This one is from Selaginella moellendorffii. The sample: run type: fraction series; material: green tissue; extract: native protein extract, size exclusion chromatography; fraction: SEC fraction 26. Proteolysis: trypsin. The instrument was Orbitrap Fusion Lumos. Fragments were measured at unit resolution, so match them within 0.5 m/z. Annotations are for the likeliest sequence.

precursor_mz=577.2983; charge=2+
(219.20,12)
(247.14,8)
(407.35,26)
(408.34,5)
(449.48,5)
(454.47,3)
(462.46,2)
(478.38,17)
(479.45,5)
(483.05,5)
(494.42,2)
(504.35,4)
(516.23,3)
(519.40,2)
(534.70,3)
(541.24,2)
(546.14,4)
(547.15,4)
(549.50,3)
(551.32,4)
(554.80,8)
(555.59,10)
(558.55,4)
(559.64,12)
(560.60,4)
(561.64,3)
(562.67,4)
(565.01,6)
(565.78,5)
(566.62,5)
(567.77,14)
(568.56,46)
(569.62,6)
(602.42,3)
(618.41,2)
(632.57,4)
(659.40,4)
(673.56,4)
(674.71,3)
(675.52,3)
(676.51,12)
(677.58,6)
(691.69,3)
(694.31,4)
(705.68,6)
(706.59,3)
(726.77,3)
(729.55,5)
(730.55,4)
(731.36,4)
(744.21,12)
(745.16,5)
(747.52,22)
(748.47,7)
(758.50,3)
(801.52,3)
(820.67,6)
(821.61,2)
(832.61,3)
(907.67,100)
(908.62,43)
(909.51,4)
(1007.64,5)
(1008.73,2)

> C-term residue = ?
It is lysine (K).

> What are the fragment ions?
907.67 is y8 | 568.56 is parent-H2O++ | 908.62 is y8 iso1 | 407.35 is y3 | 747.52 is b7 | 478.38 is y4 | 676.51 is b6 | 219.20 is a2 | 247.14 is b2 | 748.47 is b7 iso1 | 820.67 is y7 | 677.58 is b6 iso1 | 449.48 is b4 | 729.55 is b7-H2O | 1007.64 is b9 | 479.45 is y4 iso1 | 408.34 is y3 iso1 | 659.40 is b6-NH3 | 1008.73 is b9 iso1 | 821.61 is y7 iso1

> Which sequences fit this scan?
FVSDQVAPYK [99%]

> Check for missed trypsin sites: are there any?
It has none.

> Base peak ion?
The annotation at m/z 907.67 is y8, which stands for the last 8 residues (SDQVAPYK), charge 1+.